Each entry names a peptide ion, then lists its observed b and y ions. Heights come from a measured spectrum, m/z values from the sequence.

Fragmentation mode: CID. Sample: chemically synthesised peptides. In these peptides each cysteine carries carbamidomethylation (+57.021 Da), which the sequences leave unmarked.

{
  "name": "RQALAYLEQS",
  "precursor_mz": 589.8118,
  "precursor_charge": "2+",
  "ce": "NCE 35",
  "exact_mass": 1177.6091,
  "mz": [234.108, 285.167, 352.198, 356.204, 363.151, 408.740, 469.288, 473.261, 476.235, 537.291, 540.325, 639.298, 703.389, 710.336, 816.473, 823.420, 894.457, 945.515],
  "rel_int": [0.16, 0.02, 0.03, 0.05, 0.12, 0.22, 0.21, 0.74, 0.25, 1.00, 0.49, 0.25, 0.57, 0.11, 0.68, 0.03, 0.02, 0.52],
  "ann": ["y2+", "b2+", "b6++", "b3+", "y3+", "b7++", "b4+", "b8++", "y4+", "b9++", "b5+", "y5+", "b6+", "y6+", "b7+", "y7+", "y8+", "b8+"]
}

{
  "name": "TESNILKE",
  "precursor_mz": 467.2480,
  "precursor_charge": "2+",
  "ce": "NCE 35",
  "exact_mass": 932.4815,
  "mz": [148.060, 231.098, 276.155, 318.130, 389.239, 393.721, 432.173, 502.324, 545.257, 616.366, 658.341, 703.398, 786.436, 832.441],
  "rel_int": [0.09, 0.40, 0.29, 0.03, 0.17, 0.03, 0.03, 0.05, 0.12, 0.07, 0.22, 1.00, 0.17, 0.02],
  "ann": ["y1+", "b2+", "y2+", "b3+", "y3+", "b7++", "b4+", "y4+", "b5+", "y5+", "b6+", "y6+", "b7+", "y7+"]
}

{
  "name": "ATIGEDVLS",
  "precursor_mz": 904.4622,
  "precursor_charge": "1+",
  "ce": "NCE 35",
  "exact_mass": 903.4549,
  "mz": [472.240, 587.267, 619.293, 686.336, 732.377, 799.420],
  "rel_int": [0.04, 0.10, 0.06, 0.61, 0.20, 1.00],
  "ann": ["b5+", "b6+", "y6+", "b7+", "y7+", "b8+"]
}

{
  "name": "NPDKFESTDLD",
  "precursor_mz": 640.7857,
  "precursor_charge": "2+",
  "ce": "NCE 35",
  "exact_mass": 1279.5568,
  "mz": [212.103, 247.129, 327.130, 362.156, 455.225, 460.211, 463.203, 477.724, 517.725, 535.238, 550.235, 574.267, 583.764, 602.293, 679.278, 731.336, 818.368, 826.346, 919.416, 954.441, 1034.443, 1069.468, 1147.527],
  "rel_int": [0.02, 0.07, 0.02, 0.04, 0.06, 0.02, 0.05, 0.02, 0.39, 0.02, 0.16, 1.00, 0.37, 0.08, 0.04, 0.26, 0.07, 0.07, 0.13, 0.06, 0.32, 0.06, 0.01],
  "ann": ["b2+", "y2+", "b3+", "y3+", "b4+", "b8++", "y4+", "y8++", "b9++", "y9++", "y5+", "b10++", "y10++", "b5+", "y6+", "b6+", "b7+", "y7+", "b8+", "y8+", "b9+", "y9+", "b10+"]
}

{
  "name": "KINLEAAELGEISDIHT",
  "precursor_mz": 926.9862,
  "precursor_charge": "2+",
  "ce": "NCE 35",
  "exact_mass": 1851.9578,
  "mz": [356.229, 370.208, 435.240, 469.313, 485.235, 557.275, 572.267, 584.814, 592.793, 598.356, 628.312, 641.356, 669.393, 685.352, 692.833, 740.430, 742.386, 749.375, 798.928, 806.397, 814.394, 862.939, 867.457, 869.473, 871.416, 982.557, 984.500, 1039.578, 1113.542, 1168.621, 1184.579, 1255.616, 1281.705, 1368.737, 1384.659, 1483.764, 1497.743, 1596.848, 1611.786, 1724.870],
  "rel_int": [0.02, 0.09, 0.02, 0.04, 0.04, 0.01, 0.09, 0.06, 0.02, 0.12, 0.04, 0.06, 0.11, 0.16, 0.04, 0.15, 0.06, 0.02, 0.04, 0.06, 0.14, 0.09, 1.00, 0.30, 0.52, 0.38, 0.26, 0.09, 0.24, 0.18, 0.25, 0.28, 0.24, 0.07, 0.12, 0.32, 0.02, 0.36, 0.08, 0.04],
  "ann": ["b3+", "y3+", "b8++", "b4+", "y4+", "y10++", "y5+", "b11++", "y11++", "b5+", "y12++", "b12++", "b6+", "y6+", "y13++", "b7+", "b14++", "y14++", "b15++", "y15++", "y7+", "y16++", "b16++", "b8+", "y8+", "b9+", "y9+", "b10+", "y10+", "b11+", "y11+", "y12+", "b12+", "b13+", "y13+", "b14+", "y14+", "b15+", "y15+", "y16+"]
}